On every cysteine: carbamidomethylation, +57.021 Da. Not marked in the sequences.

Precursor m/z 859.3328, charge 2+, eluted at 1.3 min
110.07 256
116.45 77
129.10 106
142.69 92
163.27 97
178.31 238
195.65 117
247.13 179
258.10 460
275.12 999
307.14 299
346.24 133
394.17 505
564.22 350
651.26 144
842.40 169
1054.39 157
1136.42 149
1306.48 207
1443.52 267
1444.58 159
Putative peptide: HHHHDSDSNSPCCK, very likely
Modifications: only the fixed ones; Precursor error: +1.7 ppm; Matched intensity: 70%; Taxon: Homo sapiens; Precursor neutral mass: 1716.651 Da; Residues whose order the peaks leave open: H4-D5, S6-N9, P11-C12, C13-K14
Matched peaks: 275.12 -> b2 | 394.17 -> b3-H2O | 564.22 -> y4 | 307.14 -> y2 | 1443.52 -> y12 | 110.07 -> imm H | 1306.48 -> y11 | 247.13 -> a2 | 1054.39 -> y9 | 1136.42 -> b10-H2O | 651.26 -> y5 | 129.10 -> y1-H2O

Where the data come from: Source species: Homo sapiens. HEK293T cells overexpressing Flag-tagged Amuc_2172 or control vector; anti-Flag magnetic bead immunoprecipitation; LC-MS/MS on Orbitrap Fusion Lumos. Experimental condition: strain: HEK293T; material: cells; genotype: overexpression of Flag-tagged Amuc_2172; treatment: bait: Flag-Amuc_2172; extract: anti-Flag immunoprecipitation. Protease used: trypsin. Which instrument and fragmentation? Orbitrap Fusion Lumos and HCD.